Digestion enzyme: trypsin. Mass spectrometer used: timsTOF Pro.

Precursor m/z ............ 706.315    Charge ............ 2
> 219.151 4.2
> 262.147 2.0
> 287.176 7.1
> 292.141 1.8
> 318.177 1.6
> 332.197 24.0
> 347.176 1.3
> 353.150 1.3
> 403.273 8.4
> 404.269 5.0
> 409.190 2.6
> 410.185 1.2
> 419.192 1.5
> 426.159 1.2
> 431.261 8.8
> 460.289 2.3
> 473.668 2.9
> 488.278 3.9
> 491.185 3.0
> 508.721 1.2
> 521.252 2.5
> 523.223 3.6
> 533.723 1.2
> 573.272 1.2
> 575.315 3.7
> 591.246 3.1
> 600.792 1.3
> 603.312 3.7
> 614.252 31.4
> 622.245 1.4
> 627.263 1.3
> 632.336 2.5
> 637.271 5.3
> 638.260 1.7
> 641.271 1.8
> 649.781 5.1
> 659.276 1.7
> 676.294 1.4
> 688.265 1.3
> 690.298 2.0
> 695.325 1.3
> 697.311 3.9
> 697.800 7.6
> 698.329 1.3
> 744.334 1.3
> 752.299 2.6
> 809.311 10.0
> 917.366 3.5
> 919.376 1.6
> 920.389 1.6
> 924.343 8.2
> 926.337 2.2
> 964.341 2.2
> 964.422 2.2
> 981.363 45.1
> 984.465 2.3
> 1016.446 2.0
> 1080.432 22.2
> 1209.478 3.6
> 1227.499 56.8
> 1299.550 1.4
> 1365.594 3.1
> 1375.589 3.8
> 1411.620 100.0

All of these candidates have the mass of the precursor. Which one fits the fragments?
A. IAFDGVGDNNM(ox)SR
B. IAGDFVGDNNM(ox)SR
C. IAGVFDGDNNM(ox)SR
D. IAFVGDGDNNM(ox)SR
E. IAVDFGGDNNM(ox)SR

The answer is D, IAFVGDGDNNM(ox)SR. The counts of b and y ions that match are 12 for A, 10 for B, 12 for C, 17 for D and 10 for E.

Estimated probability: 0.99
Fragment assignments:
262.147: y2
318.177: int. AFV
332.197: b3
409.190: y3
419.192: int. FVGD
431.261: b4
460.289: a5
488.278: b5
491.185: y9++
523.223: y4
573.272: y5-CH4SO
575.315: a6
603.312: b6
614.252: y11++
637.271: y5
641.271: y12-NH3++
649.781: y12++
697.311: p-H2O++
697.800: p-NH3++
752.299: y6
809.311: y7
917.366: y9-CH4SO
924.343: y8
964.341: y9-NH3
981.363: y9
1080.432: y10
1209.478: y11-H2O
1227.499: y11
1411.620: p